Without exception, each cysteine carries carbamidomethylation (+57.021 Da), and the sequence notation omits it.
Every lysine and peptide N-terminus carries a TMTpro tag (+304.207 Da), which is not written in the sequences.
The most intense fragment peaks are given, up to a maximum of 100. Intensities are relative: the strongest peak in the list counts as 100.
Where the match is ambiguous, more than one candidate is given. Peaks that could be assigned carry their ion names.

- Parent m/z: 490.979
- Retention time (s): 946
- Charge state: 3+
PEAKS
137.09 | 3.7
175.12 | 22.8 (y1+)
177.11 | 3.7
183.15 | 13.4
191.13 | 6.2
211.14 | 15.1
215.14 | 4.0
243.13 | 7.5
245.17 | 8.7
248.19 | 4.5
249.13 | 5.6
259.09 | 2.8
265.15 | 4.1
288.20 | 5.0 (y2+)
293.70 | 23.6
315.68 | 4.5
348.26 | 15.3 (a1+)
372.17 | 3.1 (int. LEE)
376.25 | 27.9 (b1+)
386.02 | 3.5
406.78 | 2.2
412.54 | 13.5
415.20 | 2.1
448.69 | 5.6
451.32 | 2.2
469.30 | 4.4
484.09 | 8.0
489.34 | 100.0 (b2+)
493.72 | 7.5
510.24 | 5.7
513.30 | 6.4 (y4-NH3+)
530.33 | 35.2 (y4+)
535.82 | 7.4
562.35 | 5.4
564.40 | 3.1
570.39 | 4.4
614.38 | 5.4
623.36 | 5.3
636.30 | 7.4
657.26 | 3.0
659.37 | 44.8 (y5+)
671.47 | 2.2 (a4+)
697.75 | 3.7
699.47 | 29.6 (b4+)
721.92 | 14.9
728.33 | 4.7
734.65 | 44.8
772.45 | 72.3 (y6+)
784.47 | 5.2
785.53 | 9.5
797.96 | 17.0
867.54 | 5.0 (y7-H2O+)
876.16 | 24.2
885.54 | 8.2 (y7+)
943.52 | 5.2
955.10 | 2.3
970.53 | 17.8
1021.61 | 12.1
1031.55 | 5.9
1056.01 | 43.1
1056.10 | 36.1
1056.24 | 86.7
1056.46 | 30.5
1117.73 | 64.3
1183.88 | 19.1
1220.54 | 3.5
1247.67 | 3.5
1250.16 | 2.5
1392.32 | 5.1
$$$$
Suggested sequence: ALPILEELLR [0.99]
PTMs: only the fixed ones
Monoisotopic mass: 1469.9142 Da
Intensity explained: 36%
Backbone bonds with an ion: 8 of 9
Protein: Protein O-mannosyl-transferase TMTC3 (TMTC3, Q6ZXV5)
Position in protein: 722-731
Species: Homo sapiens
Observed mass: 1469.915 Da
Stretches of unproven order: E7-L8

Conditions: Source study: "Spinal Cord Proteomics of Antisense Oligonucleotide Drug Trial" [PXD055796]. This one is from Homo sapiens. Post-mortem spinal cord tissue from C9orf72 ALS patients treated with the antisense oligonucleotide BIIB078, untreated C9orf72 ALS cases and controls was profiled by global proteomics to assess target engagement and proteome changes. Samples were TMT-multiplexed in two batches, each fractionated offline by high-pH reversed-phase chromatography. Sample details: run type: fraction series; material: spinal cord tissue; extract: high-pH reversed-phase peptide fraction; fraction: 24. Proteins were subjected to digestion with trypsin. How were the spectra acquired? On Orbitrap Astral, using HCD.